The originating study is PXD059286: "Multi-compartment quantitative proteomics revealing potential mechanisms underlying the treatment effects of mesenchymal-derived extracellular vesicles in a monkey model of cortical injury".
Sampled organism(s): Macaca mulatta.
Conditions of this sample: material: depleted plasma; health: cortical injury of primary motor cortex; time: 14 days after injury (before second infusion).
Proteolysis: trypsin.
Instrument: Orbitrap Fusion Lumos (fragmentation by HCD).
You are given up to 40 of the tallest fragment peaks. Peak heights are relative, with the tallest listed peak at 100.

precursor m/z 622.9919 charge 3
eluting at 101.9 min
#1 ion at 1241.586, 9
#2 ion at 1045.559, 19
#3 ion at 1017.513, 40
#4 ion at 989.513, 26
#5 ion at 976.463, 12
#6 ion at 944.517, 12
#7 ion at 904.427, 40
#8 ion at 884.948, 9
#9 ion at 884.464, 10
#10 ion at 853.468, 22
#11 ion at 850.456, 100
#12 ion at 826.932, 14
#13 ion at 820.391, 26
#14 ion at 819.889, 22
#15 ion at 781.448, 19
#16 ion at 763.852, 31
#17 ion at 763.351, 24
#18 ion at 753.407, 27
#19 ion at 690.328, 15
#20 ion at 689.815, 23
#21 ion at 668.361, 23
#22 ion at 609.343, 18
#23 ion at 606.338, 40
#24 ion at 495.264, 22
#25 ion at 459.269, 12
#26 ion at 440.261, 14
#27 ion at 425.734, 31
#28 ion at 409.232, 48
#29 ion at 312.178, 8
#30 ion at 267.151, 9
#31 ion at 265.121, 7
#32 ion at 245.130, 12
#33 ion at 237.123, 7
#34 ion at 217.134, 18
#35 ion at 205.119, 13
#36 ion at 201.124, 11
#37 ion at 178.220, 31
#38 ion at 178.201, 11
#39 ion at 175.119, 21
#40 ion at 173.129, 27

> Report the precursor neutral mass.
Multiplying (m/z − 1.00728) by 3 gives a neutral mass of 1865.954 Da.

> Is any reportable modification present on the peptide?
No, nothing to report.

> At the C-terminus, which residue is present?
Arginine, written R.

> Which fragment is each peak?
175.119 is y1; 425.734 is y7(2+); 459.269 is y4; 606.338 is y5; 753.407 is y6; 826.932 is y14(2+); 850.456 is y7; 884.464 is y15(2+); 904.427 is b8; 989.513 is a9; 1017.513 is b9

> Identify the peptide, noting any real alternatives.
VDSNFRQGIPFFGQVR [very strong]